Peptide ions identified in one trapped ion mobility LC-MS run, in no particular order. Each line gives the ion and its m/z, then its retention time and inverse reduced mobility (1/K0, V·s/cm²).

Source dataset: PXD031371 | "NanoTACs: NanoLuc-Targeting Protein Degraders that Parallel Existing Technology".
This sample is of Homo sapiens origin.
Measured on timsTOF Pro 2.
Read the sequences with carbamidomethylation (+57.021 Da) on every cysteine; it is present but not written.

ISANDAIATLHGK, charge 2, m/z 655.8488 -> 1/K0 0.956, RT 59.6 min
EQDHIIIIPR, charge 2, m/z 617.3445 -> 1/K0 0.917, RT 59.4 min
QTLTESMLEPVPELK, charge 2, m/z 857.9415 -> 1/K0 1.055, RT 91.6 min
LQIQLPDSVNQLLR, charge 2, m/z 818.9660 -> 1/K0 1.047, RT 102.1 min
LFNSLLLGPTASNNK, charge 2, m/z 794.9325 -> 1/K0 1.032, RT 88.4 min
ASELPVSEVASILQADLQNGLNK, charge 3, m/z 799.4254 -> 1/K0 1.007, RT 113.9 min
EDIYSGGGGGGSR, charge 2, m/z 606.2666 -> 1/K0 0.867, RT 33.1 min
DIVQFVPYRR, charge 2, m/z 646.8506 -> 1/K0 0.928, RT 71.3 min
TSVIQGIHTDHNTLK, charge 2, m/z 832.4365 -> 1/K0 1.093, RT 44.5 min
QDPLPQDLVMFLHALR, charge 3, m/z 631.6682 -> 1/K0 0.861, RT 111.4 min
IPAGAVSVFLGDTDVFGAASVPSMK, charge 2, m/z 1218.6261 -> 1/K0 1.281, RT 109.8 min
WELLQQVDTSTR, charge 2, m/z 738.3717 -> 1/K0 0.971, RT 82.9 min
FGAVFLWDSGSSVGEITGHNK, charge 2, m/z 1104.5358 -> 1/K0 1.278, RT 95.7 min
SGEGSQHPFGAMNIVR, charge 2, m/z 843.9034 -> 1/K0 1.049, RT 60.5 min
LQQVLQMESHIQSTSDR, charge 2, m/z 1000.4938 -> 1/K0 1.186, RT 63.7 min
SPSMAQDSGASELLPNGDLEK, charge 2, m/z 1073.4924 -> 1/K0 1.142, RT 78.4 min
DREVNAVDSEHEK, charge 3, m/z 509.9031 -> 1/K0 0.785, RT 12.1 min
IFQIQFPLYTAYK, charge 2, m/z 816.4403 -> 1/K0 1.050, RT 105.0 min
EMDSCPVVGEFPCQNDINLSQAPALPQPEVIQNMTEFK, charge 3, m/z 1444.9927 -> 1/K0 1.304, RT 109.4 min
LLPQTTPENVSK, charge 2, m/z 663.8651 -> 1/K0 0.955, RT 49.5 min
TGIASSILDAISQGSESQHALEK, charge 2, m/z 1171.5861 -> 1/K0 1.345, RT 97.6 min
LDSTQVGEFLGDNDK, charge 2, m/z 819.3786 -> 1/K0 1.050, RT 79.2 min